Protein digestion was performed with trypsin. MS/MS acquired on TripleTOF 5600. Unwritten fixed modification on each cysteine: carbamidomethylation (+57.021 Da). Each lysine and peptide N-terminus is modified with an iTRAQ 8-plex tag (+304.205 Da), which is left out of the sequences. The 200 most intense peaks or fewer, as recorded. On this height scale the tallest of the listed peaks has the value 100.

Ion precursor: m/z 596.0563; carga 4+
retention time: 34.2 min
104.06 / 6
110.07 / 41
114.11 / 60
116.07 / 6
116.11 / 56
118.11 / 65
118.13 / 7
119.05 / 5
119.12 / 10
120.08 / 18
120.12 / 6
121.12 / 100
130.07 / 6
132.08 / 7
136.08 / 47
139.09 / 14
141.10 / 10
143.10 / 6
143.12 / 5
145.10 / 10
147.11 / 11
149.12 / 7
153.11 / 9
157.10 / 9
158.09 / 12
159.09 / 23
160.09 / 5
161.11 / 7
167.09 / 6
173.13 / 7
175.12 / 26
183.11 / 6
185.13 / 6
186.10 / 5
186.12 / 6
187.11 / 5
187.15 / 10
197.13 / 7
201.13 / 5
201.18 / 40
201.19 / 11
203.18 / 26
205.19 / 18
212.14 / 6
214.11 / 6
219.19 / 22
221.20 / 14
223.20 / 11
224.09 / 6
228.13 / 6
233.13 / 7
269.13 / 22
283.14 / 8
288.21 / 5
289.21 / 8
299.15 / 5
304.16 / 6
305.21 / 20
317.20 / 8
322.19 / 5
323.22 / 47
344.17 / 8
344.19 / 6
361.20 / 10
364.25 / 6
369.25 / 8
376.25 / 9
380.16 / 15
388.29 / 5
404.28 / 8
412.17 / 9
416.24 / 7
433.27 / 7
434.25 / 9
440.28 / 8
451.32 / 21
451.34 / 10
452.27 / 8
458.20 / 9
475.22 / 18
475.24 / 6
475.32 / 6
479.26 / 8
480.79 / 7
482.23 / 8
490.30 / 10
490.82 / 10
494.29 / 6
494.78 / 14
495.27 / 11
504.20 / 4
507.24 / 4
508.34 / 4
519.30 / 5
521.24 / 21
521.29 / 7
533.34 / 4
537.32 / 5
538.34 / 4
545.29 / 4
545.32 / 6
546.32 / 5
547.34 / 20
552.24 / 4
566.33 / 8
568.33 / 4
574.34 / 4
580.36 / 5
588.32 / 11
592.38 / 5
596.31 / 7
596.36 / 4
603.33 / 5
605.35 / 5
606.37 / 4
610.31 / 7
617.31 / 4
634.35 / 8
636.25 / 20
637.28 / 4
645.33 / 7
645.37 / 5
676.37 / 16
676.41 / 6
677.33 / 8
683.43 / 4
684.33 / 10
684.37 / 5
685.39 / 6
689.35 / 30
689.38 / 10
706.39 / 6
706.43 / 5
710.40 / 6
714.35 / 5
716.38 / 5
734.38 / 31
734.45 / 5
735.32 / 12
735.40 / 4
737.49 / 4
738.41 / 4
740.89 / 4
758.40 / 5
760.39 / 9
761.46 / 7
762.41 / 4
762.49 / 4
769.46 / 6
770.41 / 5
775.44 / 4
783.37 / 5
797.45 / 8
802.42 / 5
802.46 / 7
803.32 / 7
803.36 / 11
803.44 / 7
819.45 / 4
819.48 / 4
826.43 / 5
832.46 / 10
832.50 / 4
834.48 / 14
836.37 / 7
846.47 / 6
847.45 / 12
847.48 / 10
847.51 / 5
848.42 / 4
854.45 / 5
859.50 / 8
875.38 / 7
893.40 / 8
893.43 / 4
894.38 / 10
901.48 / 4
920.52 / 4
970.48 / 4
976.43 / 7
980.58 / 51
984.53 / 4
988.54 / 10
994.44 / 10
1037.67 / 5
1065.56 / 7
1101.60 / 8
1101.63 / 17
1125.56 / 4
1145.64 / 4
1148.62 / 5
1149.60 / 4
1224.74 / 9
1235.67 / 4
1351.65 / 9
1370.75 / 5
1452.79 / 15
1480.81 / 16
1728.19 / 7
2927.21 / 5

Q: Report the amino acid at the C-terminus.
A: The residue is arginine (R).

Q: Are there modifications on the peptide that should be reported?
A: No.

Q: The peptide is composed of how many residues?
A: The peptide has 15 residues.

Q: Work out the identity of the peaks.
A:
- imm M, 104.06
- tag reporter, 114.11
- tag reporter, 116.11
- tag reporter, 118.11
- tag reporter, 119.12
- tag reporter, 120.12
- tag reporter, 121.12
- imm Y, 136.08
- y1-17, 158.09
- imm W, 159.09
- y1, 175.12
- y2-17, 344.17
- y2, 361.20
- y3-17, 504.20
- y3, 521.24
- b5-18(2+), 538.34
- b5(2+), 547.34
- y4, 636.25
- b7-18(2+), 685.39
- y5, 735.32
- y6, 836.37
- y7-18, 875.38
- y7, 893.40
- y8-18, 976.43
- b4, 980.58
- y8, 994.44
- b6, 1224.74
- b7-17, 1370.75

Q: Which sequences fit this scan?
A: KGADIMYTGTVDCWR
Match probability: 0.99
Other candidates: none

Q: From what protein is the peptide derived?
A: ADP/ATP translocase (SLC25A4, A0ABI7X1I6), residues 245 to 259.

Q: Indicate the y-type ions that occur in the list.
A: y1, y2, y3, y4, y5, y6, y7 and y8.

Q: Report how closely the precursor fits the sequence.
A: The deviation from the calculated m/z of 596.0605 is -7.0 ppm.

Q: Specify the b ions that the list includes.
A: b4, b5 and b6.